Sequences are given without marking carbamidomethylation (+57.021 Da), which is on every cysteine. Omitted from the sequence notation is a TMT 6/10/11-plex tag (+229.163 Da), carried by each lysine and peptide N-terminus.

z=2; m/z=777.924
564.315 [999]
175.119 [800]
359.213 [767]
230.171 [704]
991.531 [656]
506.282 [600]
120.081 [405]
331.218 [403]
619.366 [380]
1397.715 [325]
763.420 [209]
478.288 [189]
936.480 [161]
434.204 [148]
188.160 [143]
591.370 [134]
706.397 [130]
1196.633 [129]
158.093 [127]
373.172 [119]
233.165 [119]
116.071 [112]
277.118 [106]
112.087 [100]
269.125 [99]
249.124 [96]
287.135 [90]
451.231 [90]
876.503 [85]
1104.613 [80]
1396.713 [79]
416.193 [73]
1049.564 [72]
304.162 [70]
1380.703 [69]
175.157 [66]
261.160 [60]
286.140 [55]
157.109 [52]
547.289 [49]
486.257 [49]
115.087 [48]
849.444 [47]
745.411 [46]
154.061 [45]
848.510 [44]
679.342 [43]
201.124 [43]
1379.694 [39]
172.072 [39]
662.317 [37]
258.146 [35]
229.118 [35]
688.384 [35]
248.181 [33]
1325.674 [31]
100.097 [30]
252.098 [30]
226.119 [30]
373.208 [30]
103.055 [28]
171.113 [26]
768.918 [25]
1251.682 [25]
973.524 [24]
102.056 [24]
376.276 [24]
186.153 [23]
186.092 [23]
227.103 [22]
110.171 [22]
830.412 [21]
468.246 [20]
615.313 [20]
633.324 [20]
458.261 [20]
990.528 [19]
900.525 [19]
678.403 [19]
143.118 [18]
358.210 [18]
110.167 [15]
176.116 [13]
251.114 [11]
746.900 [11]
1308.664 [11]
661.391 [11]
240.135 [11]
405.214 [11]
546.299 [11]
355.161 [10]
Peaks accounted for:
102.056 E immonium
112.087 R-NH3 immonium
120.081 F immonium
143.118 GL-CO internal
157.109 y1-H2O+
158.093 y1-NH3+
171.113 GL internal
175.119 y1+
201.124 IS internal
229.118 LD internal
230.171 cleaved tag
233.165 FI-CO internal
240.135 ISG-H2O internal
249.124 FE-CO internal
258.146 ISG internal
261.160 FI internal
277.118 FE internal
286.140 GLD internal
287.135 y2-NH3+
304.162 y2+
331.218 a1+
359.213 b1+
373.172 SGLD internal
405.214 FISG internal
434.204 y3-NH3+
451.231 y3+
478.288 a2+
506.282 b2+
546.299 y4-H2O+
547.289 y4-NH3+
564.315 y4+
591.370 a3+
619.366 b3+
662.317 y5-NH3+
678.403 a4+
679.342 y5+
688.384 b4-H2O+
706.397 b4+
745.411 b5-H2O+
763.420 b5+
768.918 precursor-H2O++
848.510 a6+
849.444 y7+
876.503 b6+
936.480 y8+
973.524 b7-H2O+
991.531 b7+
1049.564 y9+
1104.613 b8+
1196.633 y10+
1251.682 b9+
Best match: EFISGLDIFER
Confidence: 0.99
Modifications: only the fixed ones; Chemical formula: C69[13C]4H112N15[15N]O21; Theoretical neutral mass: 1553.8292 Da; Intensity explained: 83%; Bonds covered: 10 of 10; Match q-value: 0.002; Source protein: Titin (Ttn, A2ASS6); Precursor neutral mass: 1553.833 Da; Residues whose order the peaks leave open: none

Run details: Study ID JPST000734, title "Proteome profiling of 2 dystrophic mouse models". The origin of the sample is Mus musculus. Sample conditions: strain: C57BL/6 background; material: tibialis anterior muscle; health: mixed: healthy and Duchenne muscular dystrophy models; multiplexed genotypes: wild type, mdx, mdx52 (3 mice each); fraction: IEF fraction 24. Digestion protease: trypsin. Recorded with HCD fragmentation (instrument: Q Exactive).